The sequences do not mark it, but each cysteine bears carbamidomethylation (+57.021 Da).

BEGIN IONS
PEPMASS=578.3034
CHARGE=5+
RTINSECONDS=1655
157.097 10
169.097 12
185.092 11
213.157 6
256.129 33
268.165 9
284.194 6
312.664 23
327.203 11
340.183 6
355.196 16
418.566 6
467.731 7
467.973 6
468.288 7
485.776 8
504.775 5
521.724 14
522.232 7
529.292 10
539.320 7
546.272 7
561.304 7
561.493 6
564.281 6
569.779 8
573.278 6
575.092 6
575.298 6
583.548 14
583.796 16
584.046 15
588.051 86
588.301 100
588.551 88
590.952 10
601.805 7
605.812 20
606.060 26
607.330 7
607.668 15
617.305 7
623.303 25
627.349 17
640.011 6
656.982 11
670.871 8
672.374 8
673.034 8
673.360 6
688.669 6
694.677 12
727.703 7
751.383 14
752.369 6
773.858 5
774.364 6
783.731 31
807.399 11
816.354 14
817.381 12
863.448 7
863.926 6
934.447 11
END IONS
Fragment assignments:
| m/z | ion |
|---|---|
| 157.097 | a2 |
| 185.092 | b2 |
| 256.129 | b3 |
| 268.165 | internal PAV |
| 284.194 | internal AVL |
| 312.664 | y6^2+ |
| 327.203 | a4 |
| 355.196 | b4 |
| 468.288 | b5 |
| 539.320 | b6 |
| 590.952 | y17^3+ |
| 623.303 | y18^3+ |
| 656.982 | y19^3+ |
| 694.677 | y20^3+ |
| 727.703 | y21^3+ |
| 751.383 | y22^3+ |
| 783.731 | y23^3+ |
| 807.399 | y24^3+ |
| 817.381 | y16^2+ |
| 934.447 | y18^2+ |
Peptide call: SPAVLAPAVLTPHSGSETPRGTHPGTGHR
Est. probability: 90%
Competing matches: none
Calculated mass: 2886.4849 Da | Intensity explained: 30% | Bonds covered: 13 of 28 | Neutral mass: 2886.481 Da

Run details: MS2 fragmentation method: HCD. Source: synthetic peptides.